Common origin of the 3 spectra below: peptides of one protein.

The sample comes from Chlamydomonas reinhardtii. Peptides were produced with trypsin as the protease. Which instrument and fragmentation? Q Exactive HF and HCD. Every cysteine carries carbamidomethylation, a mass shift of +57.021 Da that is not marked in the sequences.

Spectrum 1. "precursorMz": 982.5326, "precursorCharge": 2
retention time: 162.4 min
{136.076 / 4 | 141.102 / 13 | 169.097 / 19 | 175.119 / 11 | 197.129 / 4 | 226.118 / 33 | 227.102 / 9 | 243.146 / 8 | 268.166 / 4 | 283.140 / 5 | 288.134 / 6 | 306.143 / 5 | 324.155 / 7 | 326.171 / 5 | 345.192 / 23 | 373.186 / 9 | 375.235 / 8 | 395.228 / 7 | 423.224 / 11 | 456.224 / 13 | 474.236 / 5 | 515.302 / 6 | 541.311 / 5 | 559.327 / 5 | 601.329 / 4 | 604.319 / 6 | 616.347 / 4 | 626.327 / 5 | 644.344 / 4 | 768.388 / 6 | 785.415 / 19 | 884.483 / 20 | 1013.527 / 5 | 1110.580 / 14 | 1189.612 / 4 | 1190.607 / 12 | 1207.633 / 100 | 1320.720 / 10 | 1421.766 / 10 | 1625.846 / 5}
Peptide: GLPAGFTLPPEVPSPESLR
Certainty: secure, 99%
Marked peaks: [(175.119, "y1"), (375.235, "y3"), (601.329, "y5"), (785.415, "y7"), (884.483, "y8"), (1013.527, "y9"), (1110.580, "y10"), (1207.633, "y11"), (604.319, "y11 2+"), (1320.720, "y12"), (1421.766, "y13"), (1625.846, "y15"), (268.166, "b3"), (644.344, "b7"), (768.388, "y7-NH3"), (1189.612, "y11-H2O"), (1190.607, "y11-NH3"), (626.327, "b7-H2O"), (616.347, "a7"), (141.102, "internal-PA-CO"), (169.097, "internal-PA"), (197.129, "internal-VP"), (226.118, "internal-PAG"), (227.102, "internal-PE"), (288.134, "internal-GFT-H2O"), (306.143, "internal-GFT"), (324.155, "internal-PPE"), (326.171, "internal-PEV"), (373.186, "internal-PAGF"), (423.224, "internal-PPEV"), (474.236, "internal-PAGFT")]

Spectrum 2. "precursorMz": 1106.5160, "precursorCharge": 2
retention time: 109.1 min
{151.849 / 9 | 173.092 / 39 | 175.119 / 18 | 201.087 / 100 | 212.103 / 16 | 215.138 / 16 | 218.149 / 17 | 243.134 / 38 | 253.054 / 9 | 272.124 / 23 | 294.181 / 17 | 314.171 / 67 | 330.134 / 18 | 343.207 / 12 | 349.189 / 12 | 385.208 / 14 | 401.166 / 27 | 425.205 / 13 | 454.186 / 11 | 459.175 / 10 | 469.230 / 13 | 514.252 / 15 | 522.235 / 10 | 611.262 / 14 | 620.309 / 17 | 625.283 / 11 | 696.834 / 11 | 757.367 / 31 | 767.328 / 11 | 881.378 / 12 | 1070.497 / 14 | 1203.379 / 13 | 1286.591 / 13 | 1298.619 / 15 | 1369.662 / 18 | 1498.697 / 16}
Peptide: AELEAAEEAEVNAQHAAEMAK
Certainty: secure, 99%
Marked peaks: [(218.149, "y2"), (349.189, "y3"), (620.309, "y6"), (757.367, "y7"), (1070.497, "y10"), (1298.619, "y12"), (1369.662, "y13"), (1498.697, "y14"), (201.087, "b2"), (314.171, "b3"), (514.252, "b5"), (425.205, "b4-H2O"), (173.092, "a2"), (215.138, "internal-EL-CO"), (243.134, "internal-EL"), (272.124, "internal-EAA"), (385.208, "internal-LEAA"), (401.166, "internal-EAAE"), (459.175, "internal-EEAE")]

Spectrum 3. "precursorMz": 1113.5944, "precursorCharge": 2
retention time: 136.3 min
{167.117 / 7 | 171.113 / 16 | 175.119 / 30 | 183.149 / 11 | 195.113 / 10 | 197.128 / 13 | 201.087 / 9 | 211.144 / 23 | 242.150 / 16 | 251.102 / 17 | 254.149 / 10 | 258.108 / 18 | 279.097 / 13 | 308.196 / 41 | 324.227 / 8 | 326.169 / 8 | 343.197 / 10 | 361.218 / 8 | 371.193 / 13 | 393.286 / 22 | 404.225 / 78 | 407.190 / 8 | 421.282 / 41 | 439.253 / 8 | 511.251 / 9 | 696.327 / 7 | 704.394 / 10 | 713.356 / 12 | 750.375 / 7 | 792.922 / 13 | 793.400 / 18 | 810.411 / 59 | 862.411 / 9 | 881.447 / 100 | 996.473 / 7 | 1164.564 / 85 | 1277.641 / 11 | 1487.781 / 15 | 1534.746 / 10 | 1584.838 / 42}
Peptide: LGAELGTPPLLPADAPPPDSAAR
Certainty: secure, 99%
Marked peaks: [(175.119, "y1"), (404.225, "y4"), (713.356, "y7"), (810.411, "y8"), (881.447, "y9"), (996.473, "y10"), (1164.564, "y12"), (1277.641, "y13"), (1487.781, "y15"), (1584.838, "y16"), (792.922, "y16 2+"), (171.113, "b2"), (242.150, "b3"), (371.193, "b4"), (696.327, "y7-NH3"), (343.197, "a4"), (167.117, "internal-PP-CO"), (183.149, "internal-PL-CO"), (195.113, "internal-PP"), (201.087, "internal-AE"), (211.144, "internal-PL"), (258.108, "internal-GAE"), (308.196, "internal-PPL"), (324.227, "internal-PLL"), (407.190, "internal-PPPD"), (421.282, "internal-PPLL")]

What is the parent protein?
Uncharacterized protein (CHLRE_09g387912v5, A0A2K3DDV8).

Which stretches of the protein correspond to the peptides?
GLPAGFTLPPEVPSPESLR (88-106), LGAELGTPPLLPADAPPPDSAAR (362-384), AELEAAEEAEVNAQHAAEMAK (1466-1486).

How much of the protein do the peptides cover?
4% of the protein: 63 of 1492 residues.